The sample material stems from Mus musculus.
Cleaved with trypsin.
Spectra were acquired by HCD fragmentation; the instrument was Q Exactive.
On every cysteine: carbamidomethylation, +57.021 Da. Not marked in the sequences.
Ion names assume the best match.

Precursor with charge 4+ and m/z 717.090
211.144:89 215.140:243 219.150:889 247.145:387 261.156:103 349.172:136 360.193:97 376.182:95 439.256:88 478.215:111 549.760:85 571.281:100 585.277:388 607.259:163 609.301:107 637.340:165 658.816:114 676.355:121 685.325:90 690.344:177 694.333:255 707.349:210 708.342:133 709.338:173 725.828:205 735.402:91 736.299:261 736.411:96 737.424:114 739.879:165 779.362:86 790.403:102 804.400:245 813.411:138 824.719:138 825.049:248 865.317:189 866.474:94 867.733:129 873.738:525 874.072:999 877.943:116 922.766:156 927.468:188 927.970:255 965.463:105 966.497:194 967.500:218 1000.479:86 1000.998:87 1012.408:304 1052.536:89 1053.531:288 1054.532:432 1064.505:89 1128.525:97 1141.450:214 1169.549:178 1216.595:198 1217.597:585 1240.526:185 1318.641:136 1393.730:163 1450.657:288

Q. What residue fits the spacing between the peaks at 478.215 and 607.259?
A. The peaks are 129.044 apart, matching glutamate (E) with residue mass 129.043.

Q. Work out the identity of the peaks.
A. 349.172 y3 +SDK, 478.215 y4 +E, 607.259 y5 +E, 736.299 y6 +E, 1012.408 y8 +FE, 1141.450 y9 +E, 1240.526 y10 +V, 1450.657 y12 +PL, 725.828 y12^2, 1000.479 y17^2, 1064.505 y18^2 +Q, 1128.525 y20^2 +GA, 824.719 y22^3 +SE, 873.738 y23^3 +F, 922.766 y24^3 +F, 247.145 b2 +VF, 708.342 b13^2, 813.411 b15^2 +PL, 927.468 b17^2 +VE, 1000.998 b18^2 +F, 804.400 b15-H2O^2, 219.150 a2, 439.256 PLVE internal, 825.049 y22^3 iso1, 874.072 y23^3 iso1, 927.970 b17^2 iso1

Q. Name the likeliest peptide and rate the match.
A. VFFSEGAQANRHAPLVEFEEEESDK [high]